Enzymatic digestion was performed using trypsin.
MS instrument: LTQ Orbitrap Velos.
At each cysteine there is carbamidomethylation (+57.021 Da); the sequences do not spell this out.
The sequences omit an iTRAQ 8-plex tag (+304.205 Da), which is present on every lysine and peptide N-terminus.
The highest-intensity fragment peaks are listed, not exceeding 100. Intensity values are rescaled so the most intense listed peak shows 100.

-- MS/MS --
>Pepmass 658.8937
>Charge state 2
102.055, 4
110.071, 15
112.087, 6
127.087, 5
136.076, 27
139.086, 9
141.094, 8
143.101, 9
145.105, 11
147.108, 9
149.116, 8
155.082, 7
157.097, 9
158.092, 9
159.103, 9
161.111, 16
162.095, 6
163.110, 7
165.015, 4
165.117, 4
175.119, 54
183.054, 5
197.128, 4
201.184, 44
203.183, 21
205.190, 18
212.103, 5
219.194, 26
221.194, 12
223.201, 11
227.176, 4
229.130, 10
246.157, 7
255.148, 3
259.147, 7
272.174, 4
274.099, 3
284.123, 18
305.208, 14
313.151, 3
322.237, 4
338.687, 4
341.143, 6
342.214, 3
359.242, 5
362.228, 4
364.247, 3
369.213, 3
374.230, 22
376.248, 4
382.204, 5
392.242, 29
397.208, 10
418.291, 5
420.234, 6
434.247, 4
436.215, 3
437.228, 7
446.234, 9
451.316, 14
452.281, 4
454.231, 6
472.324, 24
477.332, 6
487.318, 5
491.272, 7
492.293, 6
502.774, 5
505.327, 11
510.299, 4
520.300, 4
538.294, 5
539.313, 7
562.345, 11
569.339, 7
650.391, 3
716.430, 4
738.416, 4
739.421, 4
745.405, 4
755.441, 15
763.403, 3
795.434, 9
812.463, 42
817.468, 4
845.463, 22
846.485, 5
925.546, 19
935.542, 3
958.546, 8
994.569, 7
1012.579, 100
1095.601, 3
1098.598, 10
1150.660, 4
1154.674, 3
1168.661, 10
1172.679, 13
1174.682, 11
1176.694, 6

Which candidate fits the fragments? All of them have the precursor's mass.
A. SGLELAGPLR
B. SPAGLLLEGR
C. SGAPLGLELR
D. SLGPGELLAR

Choose D, SLGPGELLAR. Ion types: b and y; matched: 5 for A, 3 for B, 4 for C and 13 for D.

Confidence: 0.99
Fragment annotation:
ion	m/z
y1	175.12
y2	246.16
y3	359.24
y4	472.32
y7	755.44
y8	812.46
y9	925.55
b1	392.24
b2	505.33
b3	562.35
b5	716.43
b6	845.46
b7	958.55
y1-NH3	158.09
y2-NH3	229.13
y3-NH3	342.21
y7-NH3	738.42
y7-H2O²⁺	369.21
y8-NH3	795.43
b2-H2O	487.32
a1	364.25
a2	477.33
a6	817.47
p-NH3²⁺	650.39
int GPG	212.10
int PGE	284.12
int GPGE	341.14
int PGEL	397.21
imm(E)	102.06
imm(R-NH3)	112.09